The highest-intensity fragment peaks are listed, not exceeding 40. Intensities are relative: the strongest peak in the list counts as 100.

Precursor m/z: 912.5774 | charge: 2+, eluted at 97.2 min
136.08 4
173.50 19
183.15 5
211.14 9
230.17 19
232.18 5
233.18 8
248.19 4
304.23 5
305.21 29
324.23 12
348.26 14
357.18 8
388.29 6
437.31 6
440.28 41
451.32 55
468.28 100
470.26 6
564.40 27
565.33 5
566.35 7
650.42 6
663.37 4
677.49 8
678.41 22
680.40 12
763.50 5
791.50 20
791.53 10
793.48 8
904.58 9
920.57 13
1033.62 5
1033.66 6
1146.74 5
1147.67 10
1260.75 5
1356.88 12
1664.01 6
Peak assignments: y1 451.32, y2 564.40, y3 677.49, y4 791.53, y5 920.57, y6 1033.66, y7 1146.74, y9 1356.88, b1 468.28, b2 565.33, b3 678.41, b4 791.50, b5 904.58, b6 1033.62, b7 1147.67, b8 1260.75, a1 440.28, a3 650.42, a4 763.50, internal-PL-28 183.15, internal-PL 211.14, internal-PLL 324.23, internal-LEN 357.18, internal-PLLL 437.31, internal-LLEN 470.26, internal-PLLLE 566.35, internal-PLLLEN 680.40, immonium Y 136.08, cleaved tag 305.21
Sequence: [+304.2071]-YPLLLENIIK[+304.2071] (prob. 0.99)
PTMs: a TMTpro tag on the N-terminus and a TMTpro tag on K10
Error: -0.8 ppm
Matched intensity: 82%

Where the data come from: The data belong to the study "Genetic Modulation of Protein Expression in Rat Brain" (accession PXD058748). The sample analysed here came from Rattus norvegicus. Experimental condition: material: whole brain. The digest was prepared with trypsin. MS2 spectra: HCD, acquired on Orbitrap Fusion.